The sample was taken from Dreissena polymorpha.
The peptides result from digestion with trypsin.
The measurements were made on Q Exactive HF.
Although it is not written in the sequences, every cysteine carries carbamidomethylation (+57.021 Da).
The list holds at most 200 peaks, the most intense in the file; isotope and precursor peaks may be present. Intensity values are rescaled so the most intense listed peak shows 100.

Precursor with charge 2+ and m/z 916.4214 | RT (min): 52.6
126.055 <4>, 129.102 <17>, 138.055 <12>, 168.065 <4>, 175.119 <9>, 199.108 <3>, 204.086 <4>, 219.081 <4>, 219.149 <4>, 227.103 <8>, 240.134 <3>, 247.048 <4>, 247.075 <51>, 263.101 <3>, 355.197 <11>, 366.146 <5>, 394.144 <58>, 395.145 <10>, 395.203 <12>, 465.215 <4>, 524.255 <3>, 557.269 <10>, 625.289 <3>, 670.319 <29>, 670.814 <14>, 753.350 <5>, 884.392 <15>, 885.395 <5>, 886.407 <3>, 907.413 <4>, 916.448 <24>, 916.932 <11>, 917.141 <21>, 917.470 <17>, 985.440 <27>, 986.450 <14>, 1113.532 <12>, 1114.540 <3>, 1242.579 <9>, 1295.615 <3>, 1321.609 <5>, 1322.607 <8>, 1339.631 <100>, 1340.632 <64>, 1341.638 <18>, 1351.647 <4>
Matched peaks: 175.12 (y1+), 395.20 (y3+), 625.29 (y5+), 753.35 (y6+), 884.39 (y7+), 985.44 (y8+), 1113.53 (y9+), 557.27 (y9++), 1242.58 (y10+), 1339.63 (y11+), 670.32 (y11++), 247.08 (b2+), 394.14 (b3+), 1321.61 (y11-H2O+), 1322.61 (y11-NH3+), 219.08 (a2+), 366.15 (a3+), 907.41 (precursor-H2O++), 199.11 (int PE-CO), 227.10 (int PE), 263.10 (int DF), 355.20 (int PEK), 395.15 (b3+ iso1), 670.81 (y11++ iso1), 885.40 (y7+ iso1), 986.45 (y8+ iso1), 1114.54 (y9+ iso1), 1340.63 (y11+ iso1), 1341.64 (y11+ iso2)
Possible peptides:
1. MDFVPEKTMQTEGYR | very strong
Molecular formula: C79H122N20O26S2 | Intensity explained: 79% | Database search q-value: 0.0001 | Observed mass: 1830.828 Da